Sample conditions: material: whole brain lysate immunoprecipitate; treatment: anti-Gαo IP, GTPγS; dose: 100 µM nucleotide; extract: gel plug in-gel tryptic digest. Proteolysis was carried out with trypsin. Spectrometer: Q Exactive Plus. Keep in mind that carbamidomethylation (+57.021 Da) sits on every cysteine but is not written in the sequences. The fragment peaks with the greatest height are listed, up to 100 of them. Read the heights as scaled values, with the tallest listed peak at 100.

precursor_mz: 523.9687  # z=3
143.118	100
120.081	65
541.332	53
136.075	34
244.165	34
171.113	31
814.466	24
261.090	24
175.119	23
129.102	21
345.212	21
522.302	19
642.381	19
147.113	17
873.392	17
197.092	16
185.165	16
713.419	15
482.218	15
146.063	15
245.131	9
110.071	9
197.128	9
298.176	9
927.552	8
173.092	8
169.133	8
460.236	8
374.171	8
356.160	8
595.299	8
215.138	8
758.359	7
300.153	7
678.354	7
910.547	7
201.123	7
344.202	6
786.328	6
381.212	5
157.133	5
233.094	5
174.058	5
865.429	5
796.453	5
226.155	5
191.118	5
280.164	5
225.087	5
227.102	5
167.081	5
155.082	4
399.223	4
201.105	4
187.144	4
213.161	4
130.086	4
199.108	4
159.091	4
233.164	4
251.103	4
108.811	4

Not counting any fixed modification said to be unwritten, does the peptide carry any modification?
No, there is none to report.

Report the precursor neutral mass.
1568.884 Da, from (m/z − 1.00728) × 3.

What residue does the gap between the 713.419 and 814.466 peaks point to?
Gap of 101.047 observed, consistent with residue mass 101.048 for threonine (T).

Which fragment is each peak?
129.102: y1-H2O
130.086: y1-NH3
143.118: a2
147.113: y1
155.082: internal TA-H2O
169.133: internal PV-CO
171.113: b2
173.092: internal TA
185.165: internal LV-CO
187.144: internal LT-CO
197.128: internal PV
199.108: internal TP
201.123: internal VT
213.161: internal LV
215.138: internal LT
226.155: y2-H2O
233.094: internal EM-CO
244.165: y2
245.131: internal ML
261.090: internal EM
280.164: internal TPV-H2O
298.176: internal TPV
300.153: b3
344.202: internal MLV
345.212: y3
374.171: internal LEM
399.223: y8-NH3^2+
541.332: y5
642.381: y6
713.419: y7
796.453: y8-H2O
814.466: y8
927.552: y9

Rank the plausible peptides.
{"GLEMLVLTATPVTPK": "confident, 99%"}